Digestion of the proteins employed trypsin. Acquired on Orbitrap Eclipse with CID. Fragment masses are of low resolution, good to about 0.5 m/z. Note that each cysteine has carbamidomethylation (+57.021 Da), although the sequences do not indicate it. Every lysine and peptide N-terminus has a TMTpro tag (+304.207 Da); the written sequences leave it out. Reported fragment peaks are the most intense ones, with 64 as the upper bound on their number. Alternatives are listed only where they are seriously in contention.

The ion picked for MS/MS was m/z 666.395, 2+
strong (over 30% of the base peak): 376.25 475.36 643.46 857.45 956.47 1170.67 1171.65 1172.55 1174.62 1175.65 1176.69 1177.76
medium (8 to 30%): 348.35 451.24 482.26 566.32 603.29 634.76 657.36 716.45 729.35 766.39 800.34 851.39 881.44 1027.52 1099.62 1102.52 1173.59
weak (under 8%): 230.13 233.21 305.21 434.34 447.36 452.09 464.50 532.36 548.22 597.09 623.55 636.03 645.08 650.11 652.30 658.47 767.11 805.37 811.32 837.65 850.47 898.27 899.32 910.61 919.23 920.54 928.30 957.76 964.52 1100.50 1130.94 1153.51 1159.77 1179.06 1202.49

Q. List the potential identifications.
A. AVGAYS[+27.9949]K, probability 90%

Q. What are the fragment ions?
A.
- 451.24: y1+
- 566.32: y2+
- 729.35: y3+
- 800.34: y4+
- 857.45: y5+
- 956.47: y6+
- 376.25: b1+
- 475.36: b2+
- 532.36: b3+
- 603.29: b4+
- 766.39: b5+
- 881.44: b6+
- 434.34: y1-NH3+
- 548.22: y2-H2O+
- 348.35: a1+
- 447.36: a2+
- 657.36: prec-H2O++
- 452.09: y1+ isotope